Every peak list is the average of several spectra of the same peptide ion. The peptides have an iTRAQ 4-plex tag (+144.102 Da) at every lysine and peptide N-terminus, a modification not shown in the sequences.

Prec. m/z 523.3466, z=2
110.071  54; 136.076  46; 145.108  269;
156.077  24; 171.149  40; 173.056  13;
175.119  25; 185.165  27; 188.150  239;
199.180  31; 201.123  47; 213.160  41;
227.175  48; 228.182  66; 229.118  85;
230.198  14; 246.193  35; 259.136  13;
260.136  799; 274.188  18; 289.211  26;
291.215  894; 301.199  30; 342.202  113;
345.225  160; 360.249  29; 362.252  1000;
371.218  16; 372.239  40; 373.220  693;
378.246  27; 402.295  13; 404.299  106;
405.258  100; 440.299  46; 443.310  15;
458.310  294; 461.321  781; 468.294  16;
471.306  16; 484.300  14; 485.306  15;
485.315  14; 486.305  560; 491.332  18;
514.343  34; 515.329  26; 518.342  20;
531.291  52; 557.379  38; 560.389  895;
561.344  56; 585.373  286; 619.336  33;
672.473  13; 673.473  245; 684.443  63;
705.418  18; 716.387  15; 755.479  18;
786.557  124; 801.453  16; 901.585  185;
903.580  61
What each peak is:
* 145.11 = tag ion
* 185.17 = int(IV-CO)
* 199.18 = int(LI-CO)
* 213.16 = int(IV)
* 227.18 = int(LI)
* 260.14 = b1
* 274.19 = y1-NH3
* 291.22 = y1
* 345.23 = a2
* 362.25 = y2
* 373.22 = b2
* 443.31 = y3-H2O
* 458.31 = a3
* 461.32 = y3
* 468.29 = b3-H2O
* 486.31 = b3
* 514.34 = parent-H2O(2+)
* 557.38 = a4
* 560.39 = y4
* 585.37 = b4
* 673.47 = y5
* 684.44 = b5
* 755.48 = b6
* 786.56 = y6
Suggested sequence: DLIVVAK, 99%
Intensity explained: 80%; Bonds covered: 6 of 6

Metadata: Species: Plasmodium falciparum. Note that fragmentation was by HCD.